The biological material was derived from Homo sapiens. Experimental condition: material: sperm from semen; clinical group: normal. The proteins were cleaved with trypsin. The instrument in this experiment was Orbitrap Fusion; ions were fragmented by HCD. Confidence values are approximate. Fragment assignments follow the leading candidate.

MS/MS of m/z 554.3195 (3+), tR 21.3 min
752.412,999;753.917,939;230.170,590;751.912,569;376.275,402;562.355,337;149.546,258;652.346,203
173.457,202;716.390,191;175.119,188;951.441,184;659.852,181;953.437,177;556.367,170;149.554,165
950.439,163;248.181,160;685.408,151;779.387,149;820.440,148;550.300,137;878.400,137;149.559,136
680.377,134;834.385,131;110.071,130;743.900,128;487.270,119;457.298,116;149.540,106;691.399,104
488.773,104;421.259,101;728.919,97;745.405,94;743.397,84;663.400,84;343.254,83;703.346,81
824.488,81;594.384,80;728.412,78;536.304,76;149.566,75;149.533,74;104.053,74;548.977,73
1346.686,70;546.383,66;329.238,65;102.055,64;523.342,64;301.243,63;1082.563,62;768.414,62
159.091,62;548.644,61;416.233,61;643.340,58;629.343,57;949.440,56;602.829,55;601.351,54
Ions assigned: y1 +K[TMT6plex] (376.275) | y2 +W (562.355) | y3 +E (691.399) | y4 +E (820.440) | y5++ +R (488.773) | y7++ +VE (602.829) | y8++ +N (659.852) | b1 +[TMT6plex]-I (343.254) | b2 +N (457.298) | b3 +V (556.367) | b4 +E (685.408) | b5++ +R (421.259) | b7++ +EE (550.300) | b8++ +W (643.340) | b5-NH3 (824.488) | b7-NH3 (1082.563) | precursor-NH3+++ (548.644) | imm E (102.055) | imm W (159.091) | cleaved tag (230.170) | precursor-NH3+++ iso1 (548.977)
Assignment: [TMT6plex]-INVEREEWK[TMT6plex]
Match confidence: very strong
Formula: C69[13C]8H123N17[15N]2O21; Error: +1.0 ppm; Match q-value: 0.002; Measured neutral mass: 1659.937 Da; Termini: one end was not made by the enzyme; Order taken from the database: none